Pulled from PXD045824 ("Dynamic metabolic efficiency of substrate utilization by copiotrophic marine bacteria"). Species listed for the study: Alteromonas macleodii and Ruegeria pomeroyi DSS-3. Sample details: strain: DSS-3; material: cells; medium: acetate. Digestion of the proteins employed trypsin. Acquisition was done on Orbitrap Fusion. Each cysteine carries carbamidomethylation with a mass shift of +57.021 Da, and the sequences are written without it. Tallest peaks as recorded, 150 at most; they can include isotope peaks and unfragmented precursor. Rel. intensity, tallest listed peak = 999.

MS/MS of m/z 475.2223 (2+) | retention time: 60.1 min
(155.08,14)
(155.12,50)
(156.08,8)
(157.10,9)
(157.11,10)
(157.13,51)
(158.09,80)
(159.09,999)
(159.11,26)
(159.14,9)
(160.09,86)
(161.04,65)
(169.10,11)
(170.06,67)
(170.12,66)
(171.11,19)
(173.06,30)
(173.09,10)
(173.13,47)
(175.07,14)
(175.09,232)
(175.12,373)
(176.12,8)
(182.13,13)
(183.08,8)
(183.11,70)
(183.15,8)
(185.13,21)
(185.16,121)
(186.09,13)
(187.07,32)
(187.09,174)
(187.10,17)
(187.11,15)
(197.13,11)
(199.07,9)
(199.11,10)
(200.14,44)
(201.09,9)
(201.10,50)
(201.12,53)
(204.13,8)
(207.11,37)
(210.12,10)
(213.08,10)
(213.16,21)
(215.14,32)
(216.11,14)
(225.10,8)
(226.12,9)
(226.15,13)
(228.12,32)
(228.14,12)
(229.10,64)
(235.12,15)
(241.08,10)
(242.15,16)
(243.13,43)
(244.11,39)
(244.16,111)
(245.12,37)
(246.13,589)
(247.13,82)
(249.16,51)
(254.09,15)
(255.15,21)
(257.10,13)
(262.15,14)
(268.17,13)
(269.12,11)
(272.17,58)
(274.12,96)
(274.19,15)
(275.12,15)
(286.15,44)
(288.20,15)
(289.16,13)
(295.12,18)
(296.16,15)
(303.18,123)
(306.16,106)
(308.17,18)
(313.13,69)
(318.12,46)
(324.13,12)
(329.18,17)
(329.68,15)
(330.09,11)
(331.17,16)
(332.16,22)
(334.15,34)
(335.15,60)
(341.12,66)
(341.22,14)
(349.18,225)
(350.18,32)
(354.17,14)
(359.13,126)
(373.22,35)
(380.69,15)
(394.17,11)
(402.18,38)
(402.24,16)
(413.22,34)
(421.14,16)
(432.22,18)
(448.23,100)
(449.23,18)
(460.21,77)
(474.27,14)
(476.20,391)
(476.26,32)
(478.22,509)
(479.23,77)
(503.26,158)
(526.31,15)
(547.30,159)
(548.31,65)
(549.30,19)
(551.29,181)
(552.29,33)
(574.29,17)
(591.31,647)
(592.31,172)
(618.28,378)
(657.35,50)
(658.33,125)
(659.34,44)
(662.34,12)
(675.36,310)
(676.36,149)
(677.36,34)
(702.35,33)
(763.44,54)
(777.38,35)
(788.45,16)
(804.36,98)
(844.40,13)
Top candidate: DGWIESSR 99%
Modifications: none | Bond coverage: 6 of 7 | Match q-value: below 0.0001 | Measured neutral mass: 948.430 Da
Matched peaks:
mz,ion
157.11,y1-18
158.09,y1-17
159.09,W immonium
160.09,W immonium 13C
173.06,b2
175.12,y1
176.12,y1 13C
245.12,y2-17
262.15,y2
331.17,y3-18
332.16,y3-17
341.12,b3-18
349.18,y3
350.18,y3 13C
359.13,b3
380.69,y6-17^2
460.21,y4-18
478.22,y4
479.23,y4 13C
574.29,y5-17
591.31,y5
592.31,y5 13C
Likely co-fragmented peptide: CIQVLCR, 2+, precursor 474.74. Ions: b2 274.12, y2 335.15, b3 402.18, y3 448.23, y4 547.30, y5 675.36